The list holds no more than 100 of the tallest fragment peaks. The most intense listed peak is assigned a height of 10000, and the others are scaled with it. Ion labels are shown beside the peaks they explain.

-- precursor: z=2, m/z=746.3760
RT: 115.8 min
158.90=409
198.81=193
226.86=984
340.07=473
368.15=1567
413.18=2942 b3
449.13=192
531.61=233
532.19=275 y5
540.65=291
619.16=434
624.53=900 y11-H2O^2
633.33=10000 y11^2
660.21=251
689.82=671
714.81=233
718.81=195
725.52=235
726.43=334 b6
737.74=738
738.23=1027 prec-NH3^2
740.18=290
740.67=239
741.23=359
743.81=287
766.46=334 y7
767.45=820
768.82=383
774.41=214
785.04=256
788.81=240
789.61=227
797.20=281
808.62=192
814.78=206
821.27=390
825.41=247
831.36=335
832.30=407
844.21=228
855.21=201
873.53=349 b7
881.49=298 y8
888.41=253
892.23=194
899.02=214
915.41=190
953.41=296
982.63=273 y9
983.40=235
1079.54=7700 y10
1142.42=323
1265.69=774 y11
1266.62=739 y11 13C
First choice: ILWPTDFSANAEK
Confidence in the match: very high
Other contenders: nothing close
Explained intensity: 64%; From protein: Predicted universal stress protein (TOL2_C02260, K0NC67); Residues: 6-18; Precursor neutral mass: 1490.737 Da

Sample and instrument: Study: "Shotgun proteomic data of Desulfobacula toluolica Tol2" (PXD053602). Origin (species): Desulfobacula toluolica Tol2. The study compares proteomes of the sulfate-reducing bacterium Desulfobacula toluolica Tol2 grown on different organic substrates, as part of a comparative proteogenomic analysis of six Desulfobacteraceae members. Soluble proteins were analysed by gel-free shotgun proteomics for each substrate condition. Sample conditions: strain: Tol2; material: cells. Proteolysis: trypsin. Which instrument? Bruker Daltonics amaZon series. Low-resolution MS/MS; allow 0.5 m/z on fragment masses.